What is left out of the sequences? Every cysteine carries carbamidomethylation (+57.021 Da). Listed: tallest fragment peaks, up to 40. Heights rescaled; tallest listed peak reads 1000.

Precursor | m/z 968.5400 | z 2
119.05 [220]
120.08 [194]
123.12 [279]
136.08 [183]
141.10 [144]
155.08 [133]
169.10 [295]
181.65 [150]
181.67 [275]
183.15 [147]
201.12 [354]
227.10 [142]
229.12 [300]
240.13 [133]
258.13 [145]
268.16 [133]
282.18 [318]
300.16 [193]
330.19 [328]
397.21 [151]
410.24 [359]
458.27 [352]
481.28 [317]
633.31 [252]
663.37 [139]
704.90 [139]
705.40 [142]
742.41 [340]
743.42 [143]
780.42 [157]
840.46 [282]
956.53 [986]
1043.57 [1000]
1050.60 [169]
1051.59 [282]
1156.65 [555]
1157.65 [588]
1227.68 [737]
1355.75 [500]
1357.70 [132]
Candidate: DLAPALQALSPLLGSWAGR, high
Modified residues: none
Protein match: Peroxynitrite isomerase 1 (Rv2717c, P9WFG7)
Residues: 4-22
Species: Mycobacterium tuberculosis
Fragment ions: internal-AP-28 = 141.10, internal-AP = 169.10, a(2) = 201.12, b(2) = 229.12, internal-APA = 240.13, internal-WA = 258.13, internal-LAP = 282.18, b(3) = 300.16, b(4) = 397.21, internal-PALQ = 410.24, internal-PALQA = 481.28, y(6) = 633.31, b(8) = 780.42, y(9) = 956.53, y(10) = 1043.57, y(11) = 1156.65, y(11) iso1 = 1157.65, y(12) = 1227.68, y(13) = 1355.75

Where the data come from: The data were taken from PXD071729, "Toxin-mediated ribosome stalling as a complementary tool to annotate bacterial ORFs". The sample is from Mycobacterium tuberculosis H37Rv. Protease used: trypsin. The measurements were made on Orbitrap Eclipse.